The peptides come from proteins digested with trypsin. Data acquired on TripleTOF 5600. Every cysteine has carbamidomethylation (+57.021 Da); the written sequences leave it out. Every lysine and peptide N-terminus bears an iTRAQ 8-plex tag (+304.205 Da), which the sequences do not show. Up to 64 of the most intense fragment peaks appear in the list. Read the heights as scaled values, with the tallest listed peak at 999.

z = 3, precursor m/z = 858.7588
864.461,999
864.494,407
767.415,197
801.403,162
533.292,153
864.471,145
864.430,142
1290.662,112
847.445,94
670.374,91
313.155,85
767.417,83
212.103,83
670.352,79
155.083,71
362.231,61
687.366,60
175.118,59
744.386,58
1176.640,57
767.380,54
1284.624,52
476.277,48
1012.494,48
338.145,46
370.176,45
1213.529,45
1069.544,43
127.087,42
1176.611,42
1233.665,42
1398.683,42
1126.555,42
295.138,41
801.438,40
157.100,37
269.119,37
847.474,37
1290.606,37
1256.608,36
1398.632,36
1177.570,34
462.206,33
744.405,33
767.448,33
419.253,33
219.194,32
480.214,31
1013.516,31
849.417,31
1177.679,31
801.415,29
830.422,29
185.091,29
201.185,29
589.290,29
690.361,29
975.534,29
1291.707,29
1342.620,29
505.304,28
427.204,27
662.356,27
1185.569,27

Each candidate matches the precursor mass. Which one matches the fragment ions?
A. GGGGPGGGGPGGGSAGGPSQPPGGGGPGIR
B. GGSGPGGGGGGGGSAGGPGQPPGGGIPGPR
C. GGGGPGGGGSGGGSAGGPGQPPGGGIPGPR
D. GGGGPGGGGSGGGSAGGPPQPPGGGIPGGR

GGGGPGGGGPGGGSAGGPSQPPGGGGPGIR, candidate A. Tally of matched b and y ions: 18 for A, 3 for B, 8 for C and 11 for D.

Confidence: 99%
Explained peaks:
y1+	175.118
internal-GGP	212.103
b1+	362.231
b2+	419.253
b3+	476.277
a4+	505.304
b4+	533.292
y8+	670.352
b6+	687.366
b7+	744.386
y9+	767.415
y20-H2O++	801.403
b8+	801.415
y10-NH3+	847.445
y10+	864.471
b11+	1012.494
b12+	1069.544
b13+	1126.555
y13+	1176.611
b15+	1284.624
y15+	1290.662
b17+	1398.683